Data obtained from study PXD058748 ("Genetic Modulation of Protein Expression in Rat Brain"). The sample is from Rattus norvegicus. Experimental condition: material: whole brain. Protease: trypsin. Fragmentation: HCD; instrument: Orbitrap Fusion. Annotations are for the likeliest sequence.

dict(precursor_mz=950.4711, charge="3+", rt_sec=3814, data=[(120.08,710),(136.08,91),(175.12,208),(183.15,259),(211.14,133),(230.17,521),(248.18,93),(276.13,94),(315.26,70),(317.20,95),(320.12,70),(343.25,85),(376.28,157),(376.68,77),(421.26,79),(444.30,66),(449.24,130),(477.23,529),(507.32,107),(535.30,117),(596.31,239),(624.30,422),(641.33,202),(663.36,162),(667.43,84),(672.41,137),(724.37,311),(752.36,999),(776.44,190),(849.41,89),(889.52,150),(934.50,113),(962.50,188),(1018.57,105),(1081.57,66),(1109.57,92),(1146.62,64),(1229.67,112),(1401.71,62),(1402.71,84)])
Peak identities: 175.12 -> y1; 421.26 -> y3; 535.30 -> y4; 663.36 -> y5; 776.44 -> y6; 889.52 -> y7; 1018.57 -> y8; 1146.62 -> y9; 317.20 -> b1; 477.23 -> b2; 624.30 -> b3; 752.36 -> b4; 849.41 -> b5; 962.50 -> b6; 1109.57 -> b7; 1229.67 -> y10-CH4SO; 1401.71 -> y12-CH4SO; 449.24 -> a2; 596.31 -> a3; 724.37 -> a4; 934.50 -> a6; 1081.57 -> a7; 183.15 -> int PL-CO; 211.14 -> int PL; 276.13 -> int FQ; 320.12 -> int FGD; 120.08 -> imm. F; 230.17 -> cleaved tag; 1402.71 -> y12-CH4SO isotope
Best hit: [+229.1629]-SC[+57.0215]FQPLFQFGDM[+15.9949]QEIIQNFVR
Posterior probability: 0.99
Molecular formula: C126[13C]4H194N31[15N]O36S2; Calculated monoisotopic mass: 2848.3879 Da; Mass error: +1.2 ppm; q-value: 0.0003; Residues the ladder does not order: Q8-M12, F19-V20